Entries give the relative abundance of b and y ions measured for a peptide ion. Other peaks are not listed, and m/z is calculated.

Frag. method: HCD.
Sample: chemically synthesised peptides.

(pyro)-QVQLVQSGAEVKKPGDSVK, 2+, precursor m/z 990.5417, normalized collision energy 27
147.113|3 (y1)
211.108|2 (b2)
246.181|2 (y2)
333.213|24 (y3)
339.166|85 (b3)
448.240|2 (y4)
452.250|100 (b4)
505.262|2 (y5)
551.319|54 (b5)
602.314|76 (y6)
607.841|2 (y12^2+)
651.357|8 (y13^2+)
679.377|5 (b6)
715.386|19 (y14^2+)
730.409|28 (y7)
764.920|18 (y15^2+)
766.409|9 (b7)
821.462|11 (y16^2+)
823.431|1 (b8)
824.439|4 (b16^2+)
858.504|16 (y8)
867.955|1 (b17^2+)
885.491|7 (y17^2+)
894.468|6 (b9)
917.489|4 (b18^2+)
957.573|14 (y9)
1023.511|4 (b10)
1086.615|10 (y10)
1122.579|3 (b11)
1157.652|6 (y11)
1214.674|19 (y12)
1301.706|28 (y13)
1378.769|27 (b13)
1429.765|26 (y14)
1528.833|10 (y15)
1641.917|2 (y16)
1647.870|9 (b16)

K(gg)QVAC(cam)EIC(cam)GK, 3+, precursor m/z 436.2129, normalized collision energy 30
147.113|15 (y1)
186.106|3 (b2^2+)
204.134|29 (y2)
235.640|6 (b3^2+)
239.128|5 (y4^2+)
271.158|4 (b4^2+)
351.174|3 (b5^2+)
364.165|100 (y3)
371.204|61 (b2)
383.665|19 (y6^2+)
419.183|2 (y7^2+)
470.272|74 (b3)
477.249|72 (y4)
541.309|41 (b4)
606.292|56 (y5)
701.340|9 (b5)
766.322|60 (y6)
830.383|9 (b6)
837.359|27 (y7)
936.428|5 (y8)
943.467|1 (b7)

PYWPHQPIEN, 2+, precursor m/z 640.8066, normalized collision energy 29
133.061|28 (y1)
261.123|100 (b2)
262.103|24 (y2)
405.190|38 (b6^2+)
447.203|31 (b3)
453.716|36 (b7^2+)
472.240|57 (y4)
510.259|31 (b8^2+)
574.780|30 (b9^2+)
600.299|8 (y5)
681.314|9 (b5)
737.358|23 (y6)
809.373|58 (b6)
834.410|53 (y7)
1019.510|30 (b8)
1148.552|10 (b9)
1183.553|11 (y9)

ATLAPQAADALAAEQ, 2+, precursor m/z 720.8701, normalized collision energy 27
147.076|100 (y1)
173.092|6 (b2)
276.119|28 (y2)
286.176|22 (b3)
347.156|17 (y3)
357.213|26 (b4)
418.193|15 (y4)
531.277|4 (y5)
582.325|4 (b6)
602.314|3 (y6)
653.362|7 (b7)
717.341|3 (y7)
724.399|6 (b8)
788.378|2 (y8)
839.426|6 (b9)
859.416|2 (y9)
910.463|18 (b10)
1023.547|14 (b11)
1084.527|25 (y11)
1094.584|13 (b12)
1155.564|3 (y12)
1165.621|6 (b13)
1294.664|4 (b14)

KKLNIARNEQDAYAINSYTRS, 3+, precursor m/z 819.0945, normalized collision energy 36
129.102|100 (b2^2+)
257.197|22 (b2)
262.151|4 (y2)
363.199|7 (y3)
370.281|11 (b3)
484.324|3 (b4)
526.262|11 (y4)
534.320|7 (b9^2+)
597.408|4 (b5)
598.349|5 (b10^2+)
613.294|22 (y5)
655.862|25 (b11^2+)
691.381|31 (b12^2+)
727.337|63 (y6)
772.913|16 (b13^2+)
808.431|23 (b14^2+)
840.421|37 (y7)
864.973|5 (b15^2+)
911.458|44 (y8)
929.938|20 (y16^2+)
986.480|10 (y17^2+)
1043.501|36 (y18^2+)
1074.521|22 (y9)
1100.043|73 (y19^2+)
1145.559|27 (y10)
1164.091|25 (y20^2+)
1260.585|8 (y11)
1310.718|4 (b11)
1388.644|3 (y12)

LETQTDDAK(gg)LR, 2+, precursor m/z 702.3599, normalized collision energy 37
175.119|20 (y1)
243.134|44 (b2)
288.203|17 (y2)
344.182|5 (b3)
530.341|12 (y3)
601.378|53 (y4)
716.405|41 (y5)
831.432|49 (y6)
932.480|100 (y7)
1060.538|19 (y8)
1161.586|39 (y9)
1290.628|4 (y10)

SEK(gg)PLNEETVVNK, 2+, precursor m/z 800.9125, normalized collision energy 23
147.113|2 (y1)
217.082|2 (b2)
261.156|9 (y2)
360.224|8 (y3)
459.220|77 (b3)
560.340|2 (y5)
669.357|3 (b5)
689.383|3 (y6)
692.875|50 (y11^2+)
783.400|7 (b6)
818.425|4 (y7)
912.442|1 (b7)
932.468|5 (y8)
1041.485|2 (b8)
1045.552|3 (y9)
1142.605|100 (y10)
1241.601|6 (b10)
1340.669|5 (b11)

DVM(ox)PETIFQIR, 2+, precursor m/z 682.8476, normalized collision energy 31
175.119|4 (y1)
215.103|20 (b2)
288.203|2 (y2)
362.138|18 (b3)
416.262|3 (y3)
502.282|7 (y8^2+)
563.330|10 (y4)
575.800|7 (y9^2+)
676.414|6 (y5)
777.462|13 (y6)
906.504|6 (y7)
1003.557|100 (y8)
1150.593|2 (y9)

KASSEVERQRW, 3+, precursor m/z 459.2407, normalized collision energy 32
323.183|4 (y4^2+)
437.238|5 (y6^2+)
489.257|2 (y3)
501.759|1 (y7^2+)
545.275|5 (y8^2+)
588.791|41 (y9^2+)
624.310|100 (y10^2+)

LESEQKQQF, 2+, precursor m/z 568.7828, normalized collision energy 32
166.086|24 (y1)
243.134|100 (b2)
294.145|9 (y2)
330.166|12 (b3)
422.203|10 (y3)
459.209|3 (b4)
486.243|3 (b8^2+)
550.298|29 (y4)
587.267|5 (b5)
678.357|22 (y5)
715.362|6 (b6)
807.400|11 (y6)
843.421|20 (b7)
894.432|73 (y7)
971.479|6 (b8)
1023.474|13 (y8)

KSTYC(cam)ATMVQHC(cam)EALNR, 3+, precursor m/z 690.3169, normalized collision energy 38
175.119|31 (y1)
216.134|11 (b2)
289.162|13 (y2)
317.182|2 (b3)
381.682|1 (y6^2+)
402.246|11 (y3)
450.211|29 (y7^2+)
473.283|43 (y4)
480.245|5 (b4)
514.241|2 (y8^2+)
563.775|5 (y9^2+)
602.326|36 (y5)
629.295|5 (y10^2+)
640.276|2 (b5)
654.297|2 (b11^2+)
679.819|8 (y11^2+)
711.313|7 (b6)
715.337|7 (y12^2+)
762.356|100 (y6)
795.353|16 (y13^2+)
812.361|14 (b7)
876.884|4 (y14^2+)
899.415|90 (y7)
927.408|2 (y15^2+)
943.401|15 (b8)
970.924|2 (y16^2+)
1027.474|54 (y8)
1042.470|7 (b9)
1126.542|31 (y9)
1170.528|5 (b10)
1257.583|18 (y10)
1358.630|19 (y11)
1429.667|12 (y12)
1589.698|2 (y13)

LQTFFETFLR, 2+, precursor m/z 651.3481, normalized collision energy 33
175.119|8 (y1)
242.150|46 (b2)
288.203|3 (y2)
343.198|10 (b3)
435.271|5 (y3)
536.319|17 (y4)
665.362|22 (y5)
812.430|40 (y6)
959.499|33 (y7)
1060.546|100 (y8)
1188.605|2 (y9)

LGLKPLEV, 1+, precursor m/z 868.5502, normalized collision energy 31
171.113|7 (b2)
247.129|14 (y2)
284.197|19 (b3)
360.213|5 (y3)
412.292|29 (b4)
457.266|100 (y4)
509.345|18 (b5)
585.361|31 (y5)
622.429|19 (b6)
698.445|6 (y6)
751.471|33 (b7)
755.466|4 (y7)